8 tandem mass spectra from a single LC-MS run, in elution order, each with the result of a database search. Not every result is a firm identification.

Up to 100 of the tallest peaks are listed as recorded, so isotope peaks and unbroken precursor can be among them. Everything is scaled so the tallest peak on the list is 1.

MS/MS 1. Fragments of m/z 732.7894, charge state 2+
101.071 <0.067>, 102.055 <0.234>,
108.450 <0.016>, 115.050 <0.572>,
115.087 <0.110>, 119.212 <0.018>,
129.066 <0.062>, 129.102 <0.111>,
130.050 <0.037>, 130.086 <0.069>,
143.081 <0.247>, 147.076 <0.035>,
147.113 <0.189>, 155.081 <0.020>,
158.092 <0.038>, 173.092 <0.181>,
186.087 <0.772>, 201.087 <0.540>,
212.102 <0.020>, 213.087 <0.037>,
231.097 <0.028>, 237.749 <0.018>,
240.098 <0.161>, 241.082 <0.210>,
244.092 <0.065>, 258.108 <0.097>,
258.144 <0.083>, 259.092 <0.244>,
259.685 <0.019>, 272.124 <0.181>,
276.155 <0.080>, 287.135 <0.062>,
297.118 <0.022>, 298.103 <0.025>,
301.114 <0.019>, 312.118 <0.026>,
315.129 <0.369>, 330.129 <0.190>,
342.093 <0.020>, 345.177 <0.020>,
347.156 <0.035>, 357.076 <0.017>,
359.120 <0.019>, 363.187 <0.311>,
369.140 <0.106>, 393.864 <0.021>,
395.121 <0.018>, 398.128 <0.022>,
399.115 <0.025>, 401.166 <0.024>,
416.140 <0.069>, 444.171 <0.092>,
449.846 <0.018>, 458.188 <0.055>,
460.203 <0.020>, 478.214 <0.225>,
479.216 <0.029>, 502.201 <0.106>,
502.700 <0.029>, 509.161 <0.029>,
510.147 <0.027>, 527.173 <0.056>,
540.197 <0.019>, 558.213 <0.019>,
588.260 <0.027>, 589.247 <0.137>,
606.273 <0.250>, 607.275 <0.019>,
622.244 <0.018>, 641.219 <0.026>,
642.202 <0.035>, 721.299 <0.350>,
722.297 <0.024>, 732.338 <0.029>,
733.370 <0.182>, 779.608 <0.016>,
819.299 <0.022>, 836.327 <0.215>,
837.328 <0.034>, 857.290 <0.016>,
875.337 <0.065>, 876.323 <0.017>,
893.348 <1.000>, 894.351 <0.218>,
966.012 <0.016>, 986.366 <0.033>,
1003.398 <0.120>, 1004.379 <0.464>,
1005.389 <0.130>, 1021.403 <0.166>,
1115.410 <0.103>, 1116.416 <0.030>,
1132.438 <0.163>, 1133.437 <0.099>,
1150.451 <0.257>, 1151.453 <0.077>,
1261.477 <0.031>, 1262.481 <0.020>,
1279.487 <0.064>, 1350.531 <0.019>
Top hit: [+43.0058]-AAEEQGDDQDSEK
Conf.: 99%
Mass error: -0.4 ppm
Intensity explained: 84%
Protein: Heterogeneous nuclear ribonucleoprotein U-like protein 2 (HNRNPUL2, Q1KMD3)
Residues the ladder does not order: none
Explained peaks: 893.348: y8, 186.087: b2, 115.050: b1, 201.087: int(AE), 1004.379: y9-NH3, 315.129: b3, 721.299: y6, 363.187: y3, 1150.451: y10, 606.273: y5, 259.092: int(EE), 102.055: imm. E, 478.214: y4, 894.351: y8 13C, 836.327: y7, 241.082: int(EE-H2O), 330.129: int(AEE), 147.113: y1, 173.092: int(AE-CO), 1021.403: y9, 1132.438: y10-H2O, 240.098: int(EQ-H2O), 589.247: y5-NH3, 1005.389: y9-NH3 13C, 1003.398: y9-H2O, 129.102: y1-H2O, 502.201: y9-H2O 2+, 1133.437: y10-H2O 13C, 258.108: int(EQ), 444.171: b4, 258.144: y2-H2O, 276.155: y2, 1151.453: y10 13C, 130.086: y1-NH3, 416.140: int(QGDD), 101.071: imm. Q, 244.092: int(DQ), 875.337: y8-H2O, 1279.487: y11, 287.135: a3, 458.188: int(AEEQ), 158.092: a2, 837.328: y7 13C, 1261.477: y11-H2O, 479.216: y4 13C, 502.700: y9-H2O 2+ 13C, 231.097: int(EE-CO), 588.260: y5-H2O, 312.118: int(AEE-H2O), 722.297: y6 13C, 297.118: b3-H2O, 819.299: y7-NH3, 1262.481: y11-H2O 13C, 345.177: y3-H2O, 460.203: y4-H2O, 1350.531: y12, 301.114: int(QGD), 607.275: y5 13C, 359.120: int(DDQ), 876.323: y8-NH3

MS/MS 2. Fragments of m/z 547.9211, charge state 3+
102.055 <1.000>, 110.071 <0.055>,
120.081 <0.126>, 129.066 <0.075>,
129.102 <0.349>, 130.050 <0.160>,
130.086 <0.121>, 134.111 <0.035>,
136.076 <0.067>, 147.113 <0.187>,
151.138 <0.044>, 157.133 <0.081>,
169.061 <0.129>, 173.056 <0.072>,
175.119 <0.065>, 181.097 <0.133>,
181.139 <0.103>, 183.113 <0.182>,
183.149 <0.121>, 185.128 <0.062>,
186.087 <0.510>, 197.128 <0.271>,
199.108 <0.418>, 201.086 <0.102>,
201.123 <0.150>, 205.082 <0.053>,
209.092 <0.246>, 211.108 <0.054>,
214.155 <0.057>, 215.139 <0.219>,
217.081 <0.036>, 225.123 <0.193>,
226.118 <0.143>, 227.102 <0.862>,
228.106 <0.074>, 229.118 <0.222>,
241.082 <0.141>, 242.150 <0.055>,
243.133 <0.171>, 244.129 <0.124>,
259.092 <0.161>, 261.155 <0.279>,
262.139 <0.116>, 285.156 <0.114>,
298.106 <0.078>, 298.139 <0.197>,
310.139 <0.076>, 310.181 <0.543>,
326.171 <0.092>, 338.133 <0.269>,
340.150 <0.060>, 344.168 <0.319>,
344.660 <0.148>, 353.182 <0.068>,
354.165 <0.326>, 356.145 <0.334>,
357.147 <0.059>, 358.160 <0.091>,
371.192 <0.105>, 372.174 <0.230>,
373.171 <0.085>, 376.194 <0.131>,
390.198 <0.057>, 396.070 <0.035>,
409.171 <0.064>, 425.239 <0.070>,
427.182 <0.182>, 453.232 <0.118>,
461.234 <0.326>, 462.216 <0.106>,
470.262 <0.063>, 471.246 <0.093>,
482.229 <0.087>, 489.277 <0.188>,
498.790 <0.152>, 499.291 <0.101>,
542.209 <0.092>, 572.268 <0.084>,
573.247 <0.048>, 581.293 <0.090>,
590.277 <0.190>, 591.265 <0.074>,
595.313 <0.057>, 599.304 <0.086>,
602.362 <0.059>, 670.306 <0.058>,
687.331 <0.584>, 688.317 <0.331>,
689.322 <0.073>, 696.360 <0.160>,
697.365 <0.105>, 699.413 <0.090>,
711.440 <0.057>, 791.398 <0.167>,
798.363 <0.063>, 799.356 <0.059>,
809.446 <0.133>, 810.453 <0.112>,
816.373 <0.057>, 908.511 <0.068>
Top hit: QLEVEPEEPEAENK with an M+1 precursor
Conf.: 60%
Lower-ranked matches: Q[+0.9840]LEVEPEEPEAENK - 25%
The 1 Da shift has two readings: isotope or deamidation.
Protein: Lon protease homolog, mitochondrial (LONP1, P36776)
Explained peaks under the best match: 102.055: imm. E, 687.331: y6, 129.102: y1-H2O, 356.145: int(EPE), 461.234: y4, 354.165: b3-NH3, 344.168: y6 2+, 261.155: y2, 338.133: int(EPE-H2O), 298.139: int(PEA), 225.123: b2-NH3, 590.277: y5, 147.113: y1, 427.182: int(EPEA), 696.360: b6, 244.129: y2-NH3, 130.086: y1-NH3, 453.232: b4-NH3, 371.192: b3, 697.365: b6 13C, 471.246: int(LEVE), 326.171: int(VEP), 358.160: int(EVE), 581.293: b5-H2O, 599.304: b5, 373.171: y3-NH3, 572.268: y5-H2O, 353.182: b3-H2O, 798.363: y7-H2O, 470.262: b4, 340.150: int(EVE-H2O), 357.147: int(EPE) 13C, 670.306: y6-NH3, 816.373: y7, 214.155: a2, 390.198: y3, 242.150: b2, 573.247: y5-NH3

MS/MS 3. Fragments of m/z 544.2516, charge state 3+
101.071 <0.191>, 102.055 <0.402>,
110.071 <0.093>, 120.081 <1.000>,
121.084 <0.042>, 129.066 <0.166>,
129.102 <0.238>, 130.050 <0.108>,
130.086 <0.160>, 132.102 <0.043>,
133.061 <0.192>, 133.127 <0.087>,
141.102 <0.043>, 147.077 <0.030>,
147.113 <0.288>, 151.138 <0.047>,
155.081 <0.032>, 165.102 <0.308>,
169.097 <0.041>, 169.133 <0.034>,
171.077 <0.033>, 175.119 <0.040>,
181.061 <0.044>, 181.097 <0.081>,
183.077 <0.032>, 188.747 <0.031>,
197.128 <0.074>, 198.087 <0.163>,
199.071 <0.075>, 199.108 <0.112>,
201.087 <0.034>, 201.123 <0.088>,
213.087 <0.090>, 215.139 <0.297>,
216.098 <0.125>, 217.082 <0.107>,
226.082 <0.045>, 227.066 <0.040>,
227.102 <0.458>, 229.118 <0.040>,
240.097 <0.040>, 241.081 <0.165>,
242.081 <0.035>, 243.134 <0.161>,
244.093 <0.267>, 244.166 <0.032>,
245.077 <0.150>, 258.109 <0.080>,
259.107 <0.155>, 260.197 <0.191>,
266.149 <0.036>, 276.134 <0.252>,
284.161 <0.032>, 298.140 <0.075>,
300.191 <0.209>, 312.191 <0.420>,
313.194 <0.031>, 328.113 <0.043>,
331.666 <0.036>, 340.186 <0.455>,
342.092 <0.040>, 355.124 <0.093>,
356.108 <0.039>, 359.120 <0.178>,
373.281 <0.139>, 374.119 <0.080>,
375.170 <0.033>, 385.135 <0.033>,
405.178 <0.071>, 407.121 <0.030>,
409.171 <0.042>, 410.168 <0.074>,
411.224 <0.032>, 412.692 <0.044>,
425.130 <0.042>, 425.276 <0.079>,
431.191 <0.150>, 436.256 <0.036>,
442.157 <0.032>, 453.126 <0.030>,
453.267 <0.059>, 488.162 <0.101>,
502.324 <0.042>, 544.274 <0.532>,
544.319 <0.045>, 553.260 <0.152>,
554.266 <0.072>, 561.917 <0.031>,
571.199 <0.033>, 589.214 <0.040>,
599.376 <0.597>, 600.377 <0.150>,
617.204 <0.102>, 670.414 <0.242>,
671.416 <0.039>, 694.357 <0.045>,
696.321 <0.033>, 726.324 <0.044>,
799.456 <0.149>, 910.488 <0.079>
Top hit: N[+0.9840]QDEESQEAPELLK
Conf.: 55%
Lower-ranked matches: NQ[+0.9840]DEESQEAPELLK - 45%
Same sequence; the site is what is uncertain.
Protein: ATP-binding cassette sub-family F member 1 (ABCF1, Q8NE71)
Explained peaks under the best match: 599.376: y5, 340.186: int(PEL), 102.055: imm. E, 147.113: y1, 244.093: b2, 670.414: y6, 129.102: y1-H2O, 300.191: y5 2+, 260.197: y2, 101.071: imm. Q, 359.120: b3, 130.086: y1-NH3, 600.377: y5 13C, 799.456: y7, 373.281: y3, 216.098: a2, 617.204: b5, 488.162: b4, 374.119: int(DEE), 910.488: y8-NH3, 298.140: int(EAP), 453.267: int(PELL), 226.082: b2-H2O, 502.324: y4, 227.066: b2-NH3, 342.092: b3-NH3, 589.214: a5, 671.416: y6 13C, 356.108: int(DEE-H2O), 411.224: int(APEL)

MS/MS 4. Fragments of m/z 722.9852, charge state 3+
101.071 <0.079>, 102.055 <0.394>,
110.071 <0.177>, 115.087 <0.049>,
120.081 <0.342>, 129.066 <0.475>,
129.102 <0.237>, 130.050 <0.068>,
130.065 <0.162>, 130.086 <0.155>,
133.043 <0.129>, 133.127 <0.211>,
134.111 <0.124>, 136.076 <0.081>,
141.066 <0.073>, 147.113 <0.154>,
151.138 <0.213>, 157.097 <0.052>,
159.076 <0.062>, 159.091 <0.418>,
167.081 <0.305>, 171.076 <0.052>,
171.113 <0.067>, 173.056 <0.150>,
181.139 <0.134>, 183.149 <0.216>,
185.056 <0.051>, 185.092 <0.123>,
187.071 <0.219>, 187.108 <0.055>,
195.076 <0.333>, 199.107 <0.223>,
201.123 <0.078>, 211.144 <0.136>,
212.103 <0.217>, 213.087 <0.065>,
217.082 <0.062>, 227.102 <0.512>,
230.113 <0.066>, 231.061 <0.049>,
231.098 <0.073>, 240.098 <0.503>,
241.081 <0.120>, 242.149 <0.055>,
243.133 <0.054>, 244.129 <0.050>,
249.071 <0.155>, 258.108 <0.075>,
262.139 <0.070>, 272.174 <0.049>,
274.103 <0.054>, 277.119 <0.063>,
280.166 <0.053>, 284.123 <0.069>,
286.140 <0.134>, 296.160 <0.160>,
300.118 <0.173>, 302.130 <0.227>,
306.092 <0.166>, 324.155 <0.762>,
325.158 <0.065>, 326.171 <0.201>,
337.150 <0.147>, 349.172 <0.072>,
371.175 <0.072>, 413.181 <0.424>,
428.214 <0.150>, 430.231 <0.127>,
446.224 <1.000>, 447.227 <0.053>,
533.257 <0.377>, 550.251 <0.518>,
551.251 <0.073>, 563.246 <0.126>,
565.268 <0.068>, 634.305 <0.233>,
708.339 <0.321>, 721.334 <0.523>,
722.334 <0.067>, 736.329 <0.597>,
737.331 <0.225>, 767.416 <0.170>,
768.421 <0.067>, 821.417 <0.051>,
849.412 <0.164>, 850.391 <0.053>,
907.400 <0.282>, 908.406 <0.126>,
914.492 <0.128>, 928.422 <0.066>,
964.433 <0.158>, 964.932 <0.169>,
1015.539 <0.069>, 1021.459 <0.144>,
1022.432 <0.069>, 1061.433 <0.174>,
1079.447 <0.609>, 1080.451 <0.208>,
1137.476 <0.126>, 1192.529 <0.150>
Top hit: [-17.0265]-QQPPEPEWIGDGESTSPSDK
Conf.: 99%
Mass error: -2.4 ppm
Intensity explained: 55%
Protein: ATP-binding cassette sub-family F member 1 (ABCF1, Q8NE71)
Residues the ladder does not order: Q1-Q2, P4-E5, P6-W8, G12-E13
Explained peaks: 446.224: y4, 324.155: int(PPE), 1079.447: y11, 736.329: int(PPEPEW), 721.334: y7, 550.251: int(PPEPE), 240.098: b2, 413.181: int(PEW), 159.091: imm. W, 102.055: imm. E, 533.257: y5, 907.400: y9, 129.102: y1-H2O, 634.305: y6, 737.331: int(PPEPEW) 13C, 212.103: a2, 1080.451: y11 13C, 1061.433: y11-H2O, 300.118: int(PSD), 964.932: y18 2+ 13C, 964.433: y18 2+, 130.086: y1-NH3, 147.113: y1, 428.214: y4-H2O, 1192.529: y12, 337.150: b3, 286.140: int(IGD), 563.246: b5, 908.406: y9 13C, 101.071: imm. Q, 551.251: int(PPEPE) 13C, 349.172: y3, 262.139: y2, 1022.432: y10, 722.334: y7 13C, 325.158: int(PPE) 13C, 274.103: int(GES), 447.227: y4 13C, 244.129: y2-H2O

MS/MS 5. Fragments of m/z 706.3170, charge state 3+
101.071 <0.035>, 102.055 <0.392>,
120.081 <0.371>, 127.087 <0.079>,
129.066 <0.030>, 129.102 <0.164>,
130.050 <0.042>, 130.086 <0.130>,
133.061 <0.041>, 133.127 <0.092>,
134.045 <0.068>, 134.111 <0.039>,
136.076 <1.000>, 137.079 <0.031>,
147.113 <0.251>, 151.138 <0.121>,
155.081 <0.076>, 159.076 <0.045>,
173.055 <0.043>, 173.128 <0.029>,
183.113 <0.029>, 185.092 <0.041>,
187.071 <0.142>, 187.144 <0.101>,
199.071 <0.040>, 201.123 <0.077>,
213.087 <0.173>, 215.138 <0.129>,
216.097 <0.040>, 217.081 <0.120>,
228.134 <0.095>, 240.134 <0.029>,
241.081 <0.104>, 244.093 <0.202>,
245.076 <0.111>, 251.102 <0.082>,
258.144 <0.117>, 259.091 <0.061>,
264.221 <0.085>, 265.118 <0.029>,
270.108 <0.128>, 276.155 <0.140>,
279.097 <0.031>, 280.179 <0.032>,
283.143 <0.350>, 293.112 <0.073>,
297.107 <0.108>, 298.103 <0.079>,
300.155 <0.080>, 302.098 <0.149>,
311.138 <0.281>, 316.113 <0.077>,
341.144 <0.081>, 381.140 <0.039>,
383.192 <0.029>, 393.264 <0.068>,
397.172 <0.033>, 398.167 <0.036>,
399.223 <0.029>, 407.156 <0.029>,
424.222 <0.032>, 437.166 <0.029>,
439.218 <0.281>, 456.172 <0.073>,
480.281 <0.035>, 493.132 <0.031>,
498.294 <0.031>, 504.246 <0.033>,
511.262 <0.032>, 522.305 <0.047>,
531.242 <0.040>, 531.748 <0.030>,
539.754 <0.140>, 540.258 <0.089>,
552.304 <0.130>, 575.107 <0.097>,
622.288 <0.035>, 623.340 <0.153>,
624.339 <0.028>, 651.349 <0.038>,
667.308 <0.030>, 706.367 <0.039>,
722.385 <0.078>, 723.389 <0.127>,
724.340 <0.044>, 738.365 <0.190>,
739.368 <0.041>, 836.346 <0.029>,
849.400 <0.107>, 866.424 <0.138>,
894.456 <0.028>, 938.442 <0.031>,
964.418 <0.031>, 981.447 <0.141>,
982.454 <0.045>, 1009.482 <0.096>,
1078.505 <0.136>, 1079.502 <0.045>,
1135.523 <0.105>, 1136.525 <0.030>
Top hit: YFLNEGEEGPDQDALYEK
Conf.: 99%
Mass error: +0.9 ppm
Intensity explained: 72%
Protein: Adenylate cyclase type 7 (ADCY7, P51828)
Residues the ladder does not order: Y1-F2, N4-E5, G6-E8
Explained peaks: 136.076: imm. Y, 102.055: imm. E, 120.081: imm. F, 283.143: a2, 439.218: y3, 311.138: b2, 147.113: y1, 244.093: int(NE), 738.365: y6, 213.087: int(PD), 129.102: y1-H2O, 623.340: y5, 187.071: int(EG), 981.447: y8, 276.155: y2, 539.754: y9 2+, 866.424: y7, 1078.505: y9, 130.086: y1-NH3, 552.304: y4, 270.108: int(GPD), 258.144: y2-H2O, 849.400: y7-NH3, 1135.523: y10, 241.081: int(EE-H2O), 228.134: int(LN), 540.258: y9 2+ 13C, 341.144: int(PDQ), 300.155: int(DAL), 298.103: int(EGE-H2O), 127.087: int(GP-CO), 316.113: int(EGE), 155.081: int(GP), 456.172: int(PDQD), 293.112: int(YE), 259.091: int(EE), 982.454: y8 13C, 159.076: int(EG-CO), 1079.502: y9 13C, 739.368: y6 13C, 185.092: int(PD-CO), 216.097: int(NE-CO), 531.242: y9-NH3 2+, 398.167: int(GPDQ), 101.071: imm. Q, 504.246: int(FLNE), 424.222: b3, 137.079: imm. Y 13C, 1136.525: y10 13C, 667.308: b5, 531.748: y9-NH3 2+ 13C, 836.346: b7-NH3, 265.118: int(YE-CO), 624.339: y5 13C

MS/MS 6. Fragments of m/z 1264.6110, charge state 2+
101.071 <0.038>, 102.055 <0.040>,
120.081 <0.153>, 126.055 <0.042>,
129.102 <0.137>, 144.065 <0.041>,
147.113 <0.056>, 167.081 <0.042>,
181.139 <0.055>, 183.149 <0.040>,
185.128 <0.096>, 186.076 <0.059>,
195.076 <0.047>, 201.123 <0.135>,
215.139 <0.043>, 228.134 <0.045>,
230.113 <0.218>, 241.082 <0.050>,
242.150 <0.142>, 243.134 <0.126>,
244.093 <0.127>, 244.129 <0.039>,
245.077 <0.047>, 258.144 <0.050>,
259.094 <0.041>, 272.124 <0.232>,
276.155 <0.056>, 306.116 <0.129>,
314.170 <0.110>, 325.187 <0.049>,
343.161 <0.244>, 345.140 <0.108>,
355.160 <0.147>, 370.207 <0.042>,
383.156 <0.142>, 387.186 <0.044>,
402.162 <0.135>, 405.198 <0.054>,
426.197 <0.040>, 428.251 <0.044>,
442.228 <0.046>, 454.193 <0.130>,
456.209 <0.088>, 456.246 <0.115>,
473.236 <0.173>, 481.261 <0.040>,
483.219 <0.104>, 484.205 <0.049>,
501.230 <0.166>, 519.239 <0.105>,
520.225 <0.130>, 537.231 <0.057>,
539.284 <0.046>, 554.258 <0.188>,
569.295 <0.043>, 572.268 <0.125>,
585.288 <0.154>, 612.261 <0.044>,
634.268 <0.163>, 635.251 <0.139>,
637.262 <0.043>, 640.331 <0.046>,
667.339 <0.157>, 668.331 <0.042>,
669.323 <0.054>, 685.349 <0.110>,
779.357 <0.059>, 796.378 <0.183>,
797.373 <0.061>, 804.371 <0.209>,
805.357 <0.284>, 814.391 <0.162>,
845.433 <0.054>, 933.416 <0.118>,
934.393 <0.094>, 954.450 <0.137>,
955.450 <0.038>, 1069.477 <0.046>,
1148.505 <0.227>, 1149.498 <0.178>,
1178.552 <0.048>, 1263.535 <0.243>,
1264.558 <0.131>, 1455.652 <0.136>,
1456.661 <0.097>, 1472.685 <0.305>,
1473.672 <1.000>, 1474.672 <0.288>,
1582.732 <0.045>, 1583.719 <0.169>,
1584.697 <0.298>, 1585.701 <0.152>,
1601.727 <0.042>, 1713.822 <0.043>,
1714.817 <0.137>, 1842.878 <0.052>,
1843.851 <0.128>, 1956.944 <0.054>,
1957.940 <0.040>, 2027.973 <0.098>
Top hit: TQDGVALEIQPLN[+0.9840]SQEGIDNEEK
Conf.: 85%
Lower-ranked matches: another sequence or form - 15%
Mass error: +5.9 ppm
Intensity explained: 64%
Protein: Plasma membrane calcium-transporting ATPase 4 (ATP2B4, P23634)
Residues the ladder does not order: T1-Q2, P11-N13, S14-Q15, G17-I18
Explained peaks: 1473.672: y13, 1584.697: y14-NH3, 1474.672: y13 13C, 343.161: int(IDN), 272.124: int(DGV), 1148.505: y10, 230.113: b2, 804.371: y7, 554.258: b6-H2O, 796.378: b8-H2O, 1149.498: y10 13C, 473.236: a5, 1583.719: y14-H2O, 501.230: b5, 634.268: y5, 814.391: b8, 667.339: b7-H2O, 1585.701: y14-NH3 13C, 242.150: int(IQ), 129.102: y1-H2O, 1714.817: y15, 1455.652: y13-H2O, 402.162: b4, 1843.851: y16, 244.093: int(QD), 243.134: int(LE), 572.268: b6, 933.416: y8, 685.349: b7, 314.170: int(ALE), 345.140: b3, 519.239: y4, 483.219: b5-H2O, 2027.973: y18, 1456.661: y13-H2O 13C, 185.128: int(AL), 276.155: y2, 147.113: y1, 1956.944: y17, 405.198: y3, 241.082: int(EE-H2O), 258.144: y2-H2O, 484.205: b5-NH3, 228.134: int(GVA), 387.186: y3-H2O, 215.139: int(LE-CO), 1601.727: y14, 259.094: int(EE), 1957.940: y17 13C, 102.055: imm. E, 101.071: imm. Q

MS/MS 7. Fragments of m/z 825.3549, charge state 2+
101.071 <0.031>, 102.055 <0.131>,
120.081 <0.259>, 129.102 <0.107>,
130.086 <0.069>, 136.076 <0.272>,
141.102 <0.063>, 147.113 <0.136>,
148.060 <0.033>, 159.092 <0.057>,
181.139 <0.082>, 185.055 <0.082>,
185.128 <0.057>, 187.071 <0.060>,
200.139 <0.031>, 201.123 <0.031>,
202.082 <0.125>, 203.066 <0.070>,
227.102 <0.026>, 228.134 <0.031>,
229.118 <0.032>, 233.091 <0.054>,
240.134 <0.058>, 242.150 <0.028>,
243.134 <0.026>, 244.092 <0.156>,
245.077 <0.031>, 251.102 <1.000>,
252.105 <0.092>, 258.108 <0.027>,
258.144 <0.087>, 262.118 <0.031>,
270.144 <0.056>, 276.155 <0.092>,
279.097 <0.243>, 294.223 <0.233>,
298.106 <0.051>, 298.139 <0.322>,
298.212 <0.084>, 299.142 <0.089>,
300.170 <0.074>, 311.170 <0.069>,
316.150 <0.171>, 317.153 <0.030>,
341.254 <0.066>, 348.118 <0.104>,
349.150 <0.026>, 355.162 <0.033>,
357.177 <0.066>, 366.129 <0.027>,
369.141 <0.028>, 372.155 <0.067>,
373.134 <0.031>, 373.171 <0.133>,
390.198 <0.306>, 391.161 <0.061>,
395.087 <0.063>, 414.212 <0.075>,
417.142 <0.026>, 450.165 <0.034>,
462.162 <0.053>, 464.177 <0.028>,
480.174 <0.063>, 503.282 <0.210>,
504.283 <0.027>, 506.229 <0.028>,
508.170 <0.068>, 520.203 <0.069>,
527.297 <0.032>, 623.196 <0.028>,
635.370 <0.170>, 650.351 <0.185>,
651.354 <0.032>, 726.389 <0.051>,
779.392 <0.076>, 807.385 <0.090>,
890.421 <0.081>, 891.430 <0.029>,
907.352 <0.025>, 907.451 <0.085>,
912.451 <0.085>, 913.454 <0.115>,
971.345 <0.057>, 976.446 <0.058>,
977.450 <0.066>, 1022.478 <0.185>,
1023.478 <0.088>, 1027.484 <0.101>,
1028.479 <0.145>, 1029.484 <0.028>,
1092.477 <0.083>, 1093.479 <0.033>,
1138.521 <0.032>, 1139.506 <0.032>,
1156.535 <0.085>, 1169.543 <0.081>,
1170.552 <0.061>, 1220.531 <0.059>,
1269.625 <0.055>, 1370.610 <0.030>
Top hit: DYSNFDQEFLNEK with an M+1 precursor
Conf.: 90%
Intensity explained: 57%
Protein: Protein kinase C delta type (PRKCD, Q05655)
Residues the ladder does not order: D1-Y2
Explained peaks: 251.102: a2, 390.198: y3, 136.076: imm. Y, 120.081: imm. F, 279.097: b2, 503.282: y4, 650.351: y5, 1022.478: y8, 244.092: int(DQ), 147.113: y1, 373.171: y3-NH3, 102.055: imm. E, 202.082: int(SN), 129.102: y1-H2O, 348.118: b3-H2O, 276.155: y2, 252.105: a2 13C, 1023.478: y8 13C, 258.144: y2-H2O, 907.451: y7, 1169.543: y9, 890.421: y7-NH3, 779.392: y6, 520.203: int(FDQE), 130.086: y1-NH3, 357.177: int(LNE), 480.174: b4, 1170.552: y9 13C, 391.161: int(FDQ), 462.162: b4-H2O, 651.354: y5 13C, 101.071: imm. Q, 373.134: int(DQE), 228.134: int(LN), 262.118: int(NF), 200.139: int(LN-CO), 1370.610: y11, 891.430: y7-NH3 13C, 464.177: int(SNFD), 366.129: b3, 504.283: y4 13C, 258.108: int(QE), 349.150: int(SNF)

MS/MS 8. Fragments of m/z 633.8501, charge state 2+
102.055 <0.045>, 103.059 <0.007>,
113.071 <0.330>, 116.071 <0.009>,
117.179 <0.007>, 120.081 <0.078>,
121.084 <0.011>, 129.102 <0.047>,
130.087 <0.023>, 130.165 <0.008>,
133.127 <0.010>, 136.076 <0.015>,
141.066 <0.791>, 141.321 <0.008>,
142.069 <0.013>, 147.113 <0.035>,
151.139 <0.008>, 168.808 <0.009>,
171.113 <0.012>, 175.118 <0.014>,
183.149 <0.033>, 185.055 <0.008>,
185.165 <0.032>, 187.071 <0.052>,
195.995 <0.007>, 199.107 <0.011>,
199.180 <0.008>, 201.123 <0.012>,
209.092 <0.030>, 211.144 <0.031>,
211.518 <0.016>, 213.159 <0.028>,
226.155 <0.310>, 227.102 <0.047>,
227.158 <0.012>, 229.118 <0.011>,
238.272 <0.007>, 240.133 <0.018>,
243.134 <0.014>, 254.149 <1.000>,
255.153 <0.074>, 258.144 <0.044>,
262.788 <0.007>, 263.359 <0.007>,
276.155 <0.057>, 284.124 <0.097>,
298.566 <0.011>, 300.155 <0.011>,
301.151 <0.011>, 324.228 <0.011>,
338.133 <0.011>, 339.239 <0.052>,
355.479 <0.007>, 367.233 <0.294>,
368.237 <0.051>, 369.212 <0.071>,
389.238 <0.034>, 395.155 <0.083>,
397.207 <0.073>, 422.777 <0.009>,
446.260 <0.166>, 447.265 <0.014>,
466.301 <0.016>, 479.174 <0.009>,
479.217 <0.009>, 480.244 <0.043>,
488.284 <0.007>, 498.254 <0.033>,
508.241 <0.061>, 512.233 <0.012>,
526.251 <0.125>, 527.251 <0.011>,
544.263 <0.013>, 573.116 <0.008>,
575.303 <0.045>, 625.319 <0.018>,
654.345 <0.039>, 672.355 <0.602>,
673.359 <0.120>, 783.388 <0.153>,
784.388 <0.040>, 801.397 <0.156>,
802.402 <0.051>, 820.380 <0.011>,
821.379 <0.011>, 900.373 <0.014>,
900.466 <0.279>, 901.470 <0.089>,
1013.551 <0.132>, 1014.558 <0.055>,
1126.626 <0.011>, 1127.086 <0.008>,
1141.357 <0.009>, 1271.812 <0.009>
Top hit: [+43.0058]-PLLVEPEGLEK
Conf.: 99%
Mass error: -0.8 ppm
Intensity explained: 88%
Protein: Alpha-2-macroglobulin (A2M, P01023)
Residues the ladder does not order: none
Explained peaks: 254.149: b2, 141.066: b1, 672.355: y6, 113.071: a1, 226.155: a2, 367.233: b3, 900.466: y8, 446.260: y4, 801.397: y7, 783.388: y7-H2O, 1013.551: y9, 526.251: int(PEGLE), 673.359: y6 13C, 284.124: int(PEG), 901.470: y8 13C, 255.153: b2 13C, 397.207: int(PEGL), 276.155: y2, 1014.558: y9 13C, 187.071: int(EG), 339.239: a3, 368.237: b3 13C, 802.402: y7 13C, 129.102: y1-H2O, 227.102: int(EP), 575.303: y5, 102.055: imm. E, 258.144: y2-H2O, 784.388: y7-H2O 13C, 654.345: y6-H2O, 147.113: y1, 389.238: y3, 185.165: int(LV-CO), 209.092: int(EP-H2O), 213.159: int(LV), 130.087: y1-NH3, 466.301: b4, 447.265: y4 13C, 243.134: int(LE), 142.069: b1 13C, 201.123: int(VE-CO), 227.158: a2 13C, 171.113: int(GL), 229.118: int(VE), 527.251: int(PEGLE) 13C, 199.107: int(EP-CO), 1126.626: y10, 300.155: int(EGL), 103.059: imm. E 13C

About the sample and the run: The material is from Homo sapiens. SILAC-labelled resting and IL-2-stimulated (5 min) T lymphocytes were mixed, nuclei isolated, proteins digested, phosphopeptides enriched with TiO2 beads and fractionated; LC-MS/MS on a Q Exactive. The sample: material: T lymphocyte nuclei; extract: TiO2 phosphopeptide enrichment; silac mix: resting vs IL-2 stimulated 5 min. The digest was prepared with trypsin. Which fragmentation method? HCD.